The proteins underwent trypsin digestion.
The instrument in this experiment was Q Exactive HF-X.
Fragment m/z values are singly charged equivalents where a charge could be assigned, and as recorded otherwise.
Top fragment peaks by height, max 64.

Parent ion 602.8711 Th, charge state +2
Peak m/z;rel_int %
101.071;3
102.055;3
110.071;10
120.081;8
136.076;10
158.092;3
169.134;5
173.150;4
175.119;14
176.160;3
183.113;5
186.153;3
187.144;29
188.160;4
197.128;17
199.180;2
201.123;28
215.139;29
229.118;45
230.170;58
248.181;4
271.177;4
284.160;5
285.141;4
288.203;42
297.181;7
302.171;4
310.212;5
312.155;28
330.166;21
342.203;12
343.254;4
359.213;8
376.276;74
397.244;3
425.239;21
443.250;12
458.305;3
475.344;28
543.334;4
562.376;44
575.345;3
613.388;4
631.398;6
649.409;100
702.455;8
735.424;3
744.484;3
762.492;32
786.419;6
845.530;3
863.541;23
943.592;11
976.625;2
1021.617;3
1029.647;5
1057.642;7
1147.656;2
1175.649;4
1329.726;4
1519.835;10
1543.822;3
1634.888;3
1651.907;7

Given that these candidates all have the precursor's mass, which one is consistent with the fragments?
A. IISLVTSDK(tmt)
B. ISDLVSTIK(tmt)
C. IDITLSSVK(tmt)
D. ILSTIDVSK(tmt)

C, IDITLSSVK(tmt).

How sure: 99%
Assignments: {"376.276": "y1", "475.344": "y2", "562.376": "y3", "649.409": "y4", "762.492": "y5", "863.541": "y6", "976.625": "y7", "229.118": "b2", "342.203": "b3", "443.250": "b4", "631.398": "y4-H2O", "744.484": "y5-H2O", "845.530": "y6-H2O", "425.239": "b4-H2O", "201.123": "a2", "187.144": "IT-CO internal", "197.128": "IT-H2O internal", "215.139": "IT internal", "284.160": "TLS-H2O internal", "302.171": "TLS internal", "312.155": "DIT-H2O internal", "330.166": "DIT internal", "230.170": "whole tag"}